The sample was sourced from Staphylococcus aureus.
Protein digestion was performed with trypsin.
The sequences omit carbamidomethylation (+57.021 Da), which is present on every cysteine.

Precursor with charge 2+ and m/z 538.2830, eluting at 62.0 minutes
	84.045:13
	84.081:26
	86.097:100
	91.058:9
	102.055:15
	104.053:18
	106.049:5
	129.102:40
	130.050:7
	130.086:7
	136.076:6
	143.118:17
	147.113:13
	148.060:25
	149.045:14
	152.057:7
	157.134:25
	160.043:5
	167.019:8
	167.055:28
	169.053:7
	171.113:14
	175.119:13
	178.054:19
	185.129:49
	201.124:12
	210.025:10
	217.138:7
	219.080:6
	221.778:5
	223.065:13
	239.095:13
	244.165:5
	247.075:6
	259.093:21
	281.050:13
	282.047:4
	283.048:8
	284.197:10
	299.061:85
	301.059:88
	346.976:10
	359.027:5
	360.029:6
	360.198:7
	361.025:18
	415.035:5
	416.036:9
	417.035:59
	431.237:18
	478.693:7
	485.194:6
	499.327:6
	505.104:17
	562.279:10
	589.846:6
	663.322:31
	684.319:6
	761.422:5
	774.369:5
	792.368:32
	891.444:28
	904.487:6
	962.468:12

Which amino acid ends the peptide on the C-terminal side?
R, that is, arginine.

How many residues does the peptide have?
The peptide has 10 residues.

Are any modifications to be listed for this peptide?
No modifications to list.

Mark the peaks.
y1 175.119
y3 360.198
y4 431.237
y5 562.279
y6 663.322
y7 792.368
y8 891.444
y9 962.468
b2 185.129
b3 284.197
a2 157.134
imm(E-H2O) 84.045
imm(L/I) 86.097
imm(E) 102.055
imm(M) 104.053

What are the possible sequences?
#1 IAVETMAGQR, probability 0.99

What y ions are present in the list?
y1, y3, y4, y5, y6, y7, y8 and y9.

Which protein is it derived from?
Uncharacterized protein (QU38_14935, A0AA40JJY6), residues 16 to 25; number of other genes with the same peptide: 1.

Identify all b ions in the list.
b2 and b3.